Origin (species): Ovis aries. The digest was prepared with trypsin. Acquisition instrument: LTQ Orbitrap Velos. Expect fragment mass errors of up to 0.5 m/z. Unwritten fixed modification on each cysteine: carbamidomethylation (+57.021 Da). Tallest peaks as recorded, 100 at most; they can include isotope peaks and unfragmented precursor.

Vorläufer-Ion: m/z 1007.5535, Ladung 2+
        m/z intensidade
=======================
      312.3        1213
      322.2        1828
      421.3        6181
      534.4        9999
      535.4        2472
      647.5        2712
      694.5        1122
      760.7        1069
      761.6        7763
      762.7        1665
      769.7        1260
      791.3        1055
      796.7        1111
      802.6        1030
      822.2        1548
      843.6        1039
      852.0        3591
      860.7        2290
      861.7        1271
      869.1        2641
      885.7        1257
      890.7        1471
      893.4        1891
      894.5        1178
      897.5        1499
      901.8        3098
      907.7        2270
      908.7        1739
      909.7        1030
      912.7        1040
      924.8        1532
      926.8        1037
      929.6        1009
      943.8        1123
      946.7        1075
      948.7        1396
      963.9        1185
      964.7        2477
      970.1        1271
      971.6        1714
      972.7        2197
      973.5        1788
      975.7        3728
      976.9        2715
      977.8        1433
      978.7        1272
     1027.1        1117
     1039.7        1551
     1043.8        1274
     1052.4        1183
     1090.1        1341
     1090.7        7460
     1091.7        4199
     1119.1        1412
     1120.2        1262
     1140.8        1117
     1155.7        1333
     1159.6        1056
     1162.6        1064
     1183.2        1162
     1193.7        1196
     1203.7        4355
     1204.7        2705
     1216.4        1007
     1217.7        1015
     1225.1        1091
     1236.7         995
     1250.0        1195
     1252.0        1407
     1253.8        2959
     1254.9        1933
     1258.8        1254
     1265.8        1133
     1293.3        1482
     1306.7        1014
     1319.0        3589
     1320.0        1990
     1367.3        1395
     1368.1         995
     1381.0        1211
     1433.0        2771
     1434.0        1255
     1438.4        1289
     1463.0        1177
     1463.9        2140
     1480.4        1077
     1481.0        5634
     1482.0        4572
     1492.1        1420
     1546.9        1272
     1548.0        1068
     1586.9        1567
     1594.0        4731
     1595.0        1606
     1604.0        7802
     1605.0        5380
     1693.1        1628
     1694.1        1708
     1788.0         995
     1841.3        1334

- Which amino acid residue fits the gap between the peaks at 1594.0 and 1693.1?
  For a gap of 99.1, the match is valine (V), with residue mass 99.1.

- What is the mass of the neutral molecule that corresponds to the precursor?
  First m/z − 1.00728, then × 2: 2013.092 Da.

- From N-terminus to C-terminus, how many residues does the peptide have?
  18 amino acid residues.

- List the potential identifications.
  VIVVGNNDIDDVNIIVFR (confidence 99%)

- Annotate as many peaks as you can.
  b3 312.3; y2 322.2; y3 421.3; y4 534.4; y4 13C 535.4; y5 647.5; y6 761.6; y6 13C 762.7; y14++ 802.6; y15++ 852.0; y7 860.7; y7 13C 861.7; y16++ 901.8; b9-NH3 907.7; b9 924.8; y8 975.7; y8 13C 976.9; b10 1039.7; y9 1090.7; y9 13C 1091.7; y10 1203.7; y10 13C 1204.7; b12-NH3 1236.7; b12 1253.8; b12 13C 1254.9; y11 1319.0; y11 13C 1320.0; y12 1433.0; y12 13C 1434.0; b14-H2O 1463.0; b14-NH3 1463.9; b14 1481.0; b14 13C 1482.0; y13 1546.9; y13 13C 1548.0; y14-NH3 1586.9; b15 1594.0; b15 13C 1595.0; y14 1604.0; y14 13C 1605.0; b16 1693.1; b16 13C 1694.1

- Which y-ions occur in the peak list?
  y2, y3, y4, y5, y6, y7, y8, y9, y10, y11, y12, y13, y14, y15 and y16.

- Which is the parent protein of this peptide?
  Uncharacterized protein (LOC101111247, A0AC11D4E2), residues 1035 to 1052; number of other genes with the same peptide: 1.

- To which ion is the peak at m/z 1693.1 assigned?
  The peak at m/z 1693.1 is the ion b16, which here means the first 16 residues (VIVVGNNDIDDVNIIV), charge 1+.